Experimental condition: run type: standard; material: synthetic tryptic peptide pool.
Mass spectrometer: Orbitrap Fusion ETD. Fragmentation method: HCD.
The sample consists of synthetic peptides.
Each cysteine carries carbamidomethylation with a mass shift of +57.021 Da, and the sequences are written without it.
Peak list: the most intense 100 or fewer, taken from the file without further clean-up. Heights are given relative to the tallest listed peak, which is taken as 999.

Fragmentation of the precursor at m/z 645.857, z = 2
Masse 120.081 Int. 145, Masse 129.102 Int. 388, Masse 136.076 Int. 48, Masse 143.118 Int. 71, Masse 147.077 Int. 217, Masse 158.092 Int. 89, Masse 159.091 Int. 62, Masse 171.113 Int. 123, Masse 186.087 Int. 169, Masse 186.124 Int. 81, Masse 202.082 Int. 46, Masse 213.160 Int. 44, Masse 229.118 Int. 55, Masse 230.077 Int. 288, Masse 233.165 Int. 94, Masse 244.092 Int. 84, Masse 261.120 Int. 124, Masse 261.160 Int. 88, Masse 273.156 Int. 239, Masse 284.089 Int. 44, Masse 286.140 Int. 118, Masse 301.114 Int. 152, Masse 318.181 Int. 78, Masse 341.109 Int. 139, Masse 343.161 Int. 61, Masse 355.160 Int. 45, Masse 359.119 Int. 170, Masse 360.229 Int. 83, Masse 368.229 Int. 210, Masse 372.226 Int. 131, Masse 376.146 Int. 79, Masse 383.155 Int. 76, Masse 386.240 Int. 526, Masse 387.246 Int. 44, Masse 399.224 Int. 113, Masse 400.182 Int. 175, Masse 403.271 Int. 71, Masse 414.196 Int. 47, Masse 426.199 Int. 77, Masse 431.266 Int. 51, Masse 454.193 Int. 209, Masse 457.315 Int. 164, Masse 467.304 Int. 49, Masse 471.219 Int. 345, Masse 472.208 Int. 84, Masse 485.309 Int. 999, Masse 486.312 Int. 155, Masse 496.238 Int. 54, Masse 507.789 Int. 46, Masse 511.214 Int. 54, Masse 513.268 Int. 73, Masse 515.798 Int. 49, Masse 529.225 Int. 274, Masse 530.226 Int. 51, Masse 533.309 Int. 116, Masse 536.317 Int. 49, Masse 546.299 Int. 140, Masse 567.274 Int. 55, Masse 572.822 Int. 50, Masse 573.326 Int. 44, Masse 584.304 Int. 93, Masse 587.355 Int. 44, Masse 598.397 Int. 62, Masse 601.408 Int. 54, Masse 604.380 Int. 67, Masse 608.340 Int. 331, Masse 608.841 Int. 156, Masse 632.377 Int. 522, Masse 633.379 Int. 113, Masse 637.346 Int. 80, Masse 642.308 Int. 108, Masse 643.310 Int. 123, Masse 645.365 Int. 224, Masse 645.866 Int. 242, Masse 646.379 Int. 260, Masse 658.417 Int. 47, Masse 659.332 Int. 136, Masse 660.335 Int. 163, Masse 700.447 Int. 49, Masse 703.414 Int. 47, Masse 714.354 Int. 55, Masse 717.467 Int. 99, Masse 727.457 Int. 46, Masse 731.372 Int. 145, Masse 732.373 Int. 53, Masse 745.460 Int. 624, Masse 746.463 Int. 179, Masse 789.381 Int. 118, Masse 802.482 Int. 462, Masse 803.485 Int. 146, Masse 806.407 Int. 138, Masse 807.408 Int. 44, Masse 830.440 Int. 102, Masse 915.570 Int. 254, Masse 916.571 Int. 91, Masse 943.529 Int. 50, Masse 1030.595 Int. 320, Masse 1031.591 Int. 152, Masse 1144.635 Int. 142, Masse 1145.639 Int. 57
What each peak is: 147.077: y2; 261.120: y3; 376.146: y4; 659.332: y7; 806.407: y8; 273.156: b3; 386.240: b4; 485.309: b5; 632.377: b6; 745.460: b7; 802.482: b8; 915.570: b9; 1030.595: b10; 515.798: b10++; 1144.635: b11; 572.822: b11++; 608.340: b12++; 244.092: y3-NH3; 359.119: y4-NH3; 471.219: y5-H2O; 472.208: y5-NH3; 529.225: y6-NH3; 642.308: y7-NH3; 789.381: y8-NH3; 368.229: b4-H2O; 727.457: b7-H2O; 457.315: a5; 604.380: a6; 717.467: a7; 637.346: prec-NH3++; 645.866: prec++; 143.118: internal LG-CO; 158.092: internal NA-CO; 171.113: internal LG; 186.087: internal NA; 186.124: internal GK; 202.082: internal DN-CO; 213.160: internal LV; 229.118: internal LD; 230.077: internal DN; 233.165: internal FL-CO; 261.160: internal FL; 286.140: internal GLD; 301.114: internal DNA; 318.181: internal FLG; 343.161: internal LDN; 360.229: internal LVF; 399.224: internal LGLD; 400.182: internal GLDN; 414.196: internal LDNA; 431.266: internal FLGL; 120.081: Imm-F; 387.246: b4 13C; 486.312: b5 13C; 530.226: y6-NH3 13C; 573.326: b11++ 13C; 608.841: b12++ 13C; 633.379: b6 13C; 646.379: prec++ 13C; 746.463: b7 13C; 803.485: b8 13C; 807.408: y8 13C; 916.571: b9 13C; 1031.591: b10 13C; 1145.639: b11 13C
Call: SGKLVFLGLDNAG
Assignment confidence: very strong
Theoretical neutral mass: 1289.6980 Da | Bonds covered: 10 of 12 | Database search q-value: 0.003 | Stretches of unproven order: S1-K3